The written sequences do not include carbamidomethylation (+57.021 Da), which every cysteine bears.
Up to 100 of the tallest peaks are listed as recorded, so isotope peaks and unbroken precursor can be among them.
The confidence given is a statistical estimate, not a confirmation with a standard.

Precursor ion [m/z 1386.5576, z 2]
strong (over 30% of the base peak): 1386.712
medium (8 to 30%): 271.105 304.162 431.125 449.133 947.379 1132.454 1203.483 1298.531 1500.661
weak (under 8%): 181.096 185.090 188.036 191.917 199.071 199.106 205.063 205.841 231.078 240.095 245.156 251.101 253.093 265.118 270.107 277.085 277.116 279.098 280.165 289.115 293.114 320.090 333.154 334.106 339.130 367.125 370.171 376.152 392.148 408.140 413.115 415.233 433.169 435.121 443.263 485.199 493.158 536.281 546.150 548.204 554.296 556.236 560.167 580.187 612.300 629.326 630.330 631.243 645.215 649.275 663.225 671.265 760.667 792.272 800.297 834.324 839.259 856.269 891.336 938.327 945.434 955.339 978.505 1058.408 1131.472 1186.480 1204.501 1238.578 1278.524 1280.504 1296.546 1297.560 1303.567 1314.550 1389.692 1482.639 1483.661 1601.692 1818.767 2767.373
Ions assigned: 271.11 y2, 370.17 y3, 485.20 y4, 556.24 y5, 671.27 y6, 800.30 y7, 947.38 y8, 1132.45 y10, 1203.48 y11, 1500.66 y14, 1601.69 y15, 279.10 b2, 408.14 b3, 580.19 b5, 856.27 b7, 955.34 b8, 253.09 y2-H2O, 1058.41 y9-NH3, 1186.48 y11-NH3, 1482.64 y14-H2O, 663.23 b6-CH4SO, 792.27 b7-CH4SO, 891.34 b8-CH4SO, 251.10 a2, 181.10 int TP-H2O, 199.11 int TP, 205.06 int GM[+15.9949], 265.12 int YE-CO, 277.09 int M[+15.9949]E, 277.12 int FE, 293.11 int YE, 320.09 int DGM[+15.9949], 333.15 int GQF, 334.11 int GM[+15.9949]E, 376.15 int M[+15.9949]EV, 392.15 int FED, 449.13 int EDGM[+15.9949], 554.30 int PTVAGQ
Peptide: DYEDGM[+15.9949]EVDTTPTVAGQFEDADVDH
Match confidence: high
Close rivals: none
Modifications: oxidation on M6; Elemental formula: C115H166N28O50S; Monoisotopic mass: 2771.1028 Da; Precursor error: -0.8 ppm; Explained intensity: 44%; From protein: Methylosome subunit pICln (CLNS1A, P54105); Location: 213-237; Taxon: Homo sapiens; Measured neutral mass: 2771.101 Da

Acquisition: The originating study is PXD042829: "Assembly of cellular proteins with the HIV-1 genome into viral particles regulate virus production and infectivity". Species of origin: Homo sapiens. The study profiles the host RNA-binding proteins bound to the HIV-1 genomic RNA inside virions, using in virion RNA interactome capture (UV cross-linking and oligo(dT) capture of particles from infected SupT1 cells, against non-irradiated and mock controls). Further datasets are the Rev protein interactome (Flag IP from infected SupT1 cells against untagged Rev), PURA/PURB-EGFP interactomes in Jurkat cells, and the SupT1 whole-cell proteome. The digest was prepared with trypsin. Instrument for these spectra: Q Exactive. Fragment m/z values are singly charged equivalents where a charge could be assigned, and as recorded otherwise.